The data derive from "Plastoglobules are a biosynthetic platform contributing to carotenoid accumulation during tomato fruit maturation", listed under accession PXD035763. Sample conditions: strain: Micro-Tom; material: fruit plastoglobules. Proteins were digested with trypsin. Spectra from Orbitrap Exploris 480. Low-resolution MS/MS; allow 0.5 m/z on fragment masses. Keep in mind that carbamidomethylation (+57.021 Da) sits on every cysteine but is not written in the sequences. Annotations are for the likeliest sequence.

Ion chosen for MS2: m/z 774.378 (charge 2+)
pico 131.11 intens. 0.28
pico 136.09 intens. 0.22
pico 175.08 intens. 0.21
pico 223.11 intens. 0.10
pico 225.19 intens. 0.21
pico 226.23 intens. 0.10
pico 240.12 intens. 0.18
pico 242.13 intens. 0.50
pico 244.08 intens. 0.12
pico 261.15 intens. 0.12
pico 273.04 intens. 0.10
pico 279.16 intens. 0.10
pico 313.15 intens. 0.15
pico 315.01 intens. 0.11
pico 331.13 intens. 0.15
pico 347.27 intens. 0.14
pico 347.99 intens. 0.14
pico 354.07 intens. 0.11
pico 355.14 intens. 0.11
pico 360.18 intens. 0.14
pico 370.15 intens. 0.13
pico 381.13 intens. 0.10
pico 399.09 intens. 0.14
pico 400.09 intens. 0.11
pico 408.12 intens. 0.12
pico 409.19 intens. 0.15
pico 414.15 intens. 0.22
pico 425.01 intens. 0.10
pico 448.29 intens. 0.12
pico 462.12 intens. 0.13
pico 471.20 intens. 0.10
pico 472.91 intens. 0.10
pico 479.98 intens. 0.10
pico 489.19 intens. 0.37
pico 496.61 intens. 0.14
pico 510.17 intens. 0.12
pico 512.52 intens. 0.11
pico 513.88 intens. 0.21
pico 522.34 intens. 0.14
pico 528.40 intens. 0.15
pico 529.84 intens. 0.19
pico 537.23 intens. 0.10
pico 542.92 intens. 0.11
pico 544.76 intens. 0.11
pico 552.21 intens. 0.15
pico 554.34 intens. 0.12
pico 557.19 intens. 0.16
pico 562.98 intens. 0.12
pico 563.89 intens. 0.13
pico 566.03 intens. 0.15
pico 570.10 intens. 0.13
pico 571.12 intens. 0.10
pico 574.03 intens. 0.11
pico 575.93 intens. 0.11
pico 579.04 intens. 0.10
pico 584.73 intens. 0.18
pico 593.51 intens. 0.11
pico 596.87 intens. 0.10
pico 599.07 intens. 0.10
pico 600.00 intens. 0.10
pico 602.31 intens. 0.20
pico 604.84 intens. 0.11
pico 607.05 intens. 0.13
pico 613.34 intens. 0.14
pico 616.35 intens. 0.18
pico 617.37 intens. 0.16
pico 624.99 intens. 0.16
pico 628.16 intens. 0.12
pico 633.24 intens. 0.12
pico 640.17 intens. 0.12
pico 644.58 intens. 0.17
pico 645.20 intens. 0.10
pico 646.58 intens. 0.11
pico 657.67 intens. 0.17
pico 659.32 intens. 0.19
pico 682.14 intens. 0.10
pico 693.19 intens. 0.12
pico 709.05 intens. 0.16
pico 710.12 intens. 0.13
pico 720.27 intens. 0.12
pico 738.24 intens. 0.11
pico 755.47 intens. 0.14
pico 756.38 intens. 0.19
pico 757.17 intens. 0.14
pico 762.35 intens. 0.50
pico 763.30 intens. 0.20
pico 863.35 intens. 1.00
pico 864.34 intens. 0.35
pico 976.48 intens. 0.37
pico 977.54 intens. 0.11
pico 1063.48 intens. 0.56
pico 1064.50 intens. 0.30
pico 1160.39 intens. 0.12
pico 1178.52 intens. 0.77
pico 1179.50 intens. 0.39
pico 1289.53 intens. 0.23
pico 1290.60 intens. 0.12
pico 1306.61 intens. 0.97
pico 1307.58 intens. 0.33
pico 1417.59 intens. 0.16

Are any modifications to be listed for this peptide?
None to report.

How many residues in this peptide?
The peptide is 13 residues long.

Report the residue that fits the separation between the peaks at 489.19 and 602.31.
Gap 113.12: leucine or isoleucine (L/I), residue mass 113.08.

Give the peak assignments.
175.08 y1 +R, 360.18 y3 +NA, 489.19 y4 +E, 602.31 y5 +I, 762.35 y6 +C, 863.35 y7 +T, 976.48 y8 +I, 1063.48 y9 +S, 1178.52 y10 +D, 1306.61 y11 +Q, 242.13 b2 +LQ, 370.15 b3 +Q, 471.20 y4-18, 1289.53 y11-17, 1417.59 y12-17, 225.19 b2-17, 763.30 y6+i, 864.34 y7+i, 977.54 y8+i, 1064.50 y9+i, 1179.50 y10+i, 1290.60 y11-17+i, 1307.58 y11+i

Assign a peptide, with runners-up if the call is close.
LQQDSITCIENAR
Assignment confidence: 99%
Alternatives: n/a

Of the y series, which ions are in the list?
y1, y3, y4, y5, y6, y7, y8, y9, y10 and y11.